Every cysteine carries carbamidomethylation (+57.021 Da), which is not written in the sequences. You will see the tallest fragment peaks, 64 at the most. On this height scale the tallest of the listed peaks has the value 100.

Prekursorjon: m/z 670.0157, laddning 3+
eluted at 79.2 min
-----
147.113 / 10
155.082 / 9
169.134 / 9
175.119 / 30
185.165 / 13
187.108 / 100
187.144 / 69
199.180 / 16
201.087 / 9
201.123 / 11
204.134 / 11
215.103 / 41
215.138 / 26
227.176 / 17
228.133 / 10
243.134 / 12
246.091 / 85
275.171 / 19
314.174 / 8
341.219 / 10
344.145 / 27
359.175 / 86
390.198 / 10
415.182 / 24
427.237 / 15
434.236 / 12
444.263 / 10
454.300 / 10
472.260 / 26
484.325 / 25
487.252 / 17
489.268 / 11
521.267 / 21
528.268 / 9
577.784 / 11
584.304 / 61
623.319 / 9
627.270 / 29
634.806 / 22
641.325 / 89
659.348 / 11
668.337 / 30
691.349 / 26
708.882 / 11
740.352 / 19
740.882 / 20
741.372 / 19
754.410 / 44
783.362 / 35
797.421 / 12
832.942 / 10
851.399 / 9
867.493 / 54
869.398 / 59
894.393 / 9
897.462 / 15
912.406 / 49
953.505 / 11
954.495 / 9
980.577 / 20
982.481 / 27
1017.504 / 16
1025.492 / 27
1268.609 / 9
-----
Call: DVEALVLGGHGDDM(+15.99)VPLVR [good]
Modifications: oxidation on M14 | Theoretical neutral mass: 2007.0095 Da | Precursor mass error: +7.8 ppm | Intensity explained: 28% | Bond coverage: 10 of 18 | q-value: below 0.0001 | Neutral mass: 2007.025 Da | Order taken from the database: D1-V2, G11-V15, P16-V18
Assigned peaks:
mz,ion
175.12,y1
484.33,y4
1017.50,y9
577.78,y10^2+
1268.61,y12
634.81,y12^2+
691.35,y13^2+
740.88,y14^2+
797.42,y15^2+
832.94,y16^2+
897.46,y17^2+
215.10,b2
344.15,b3
415.18,b4
528.27,b5
953.51,y9-64
659.35,y13-64^2+
708.88,y14-64^2+
187.11,a2
228.13,int(LGG)

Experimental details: The material is from Myxococcus xanthus DK 1622. Recorded for this sample: strain: DK1622 derivative. Proteolytic enzyme: trypsin. The instrument used was Q Exactive.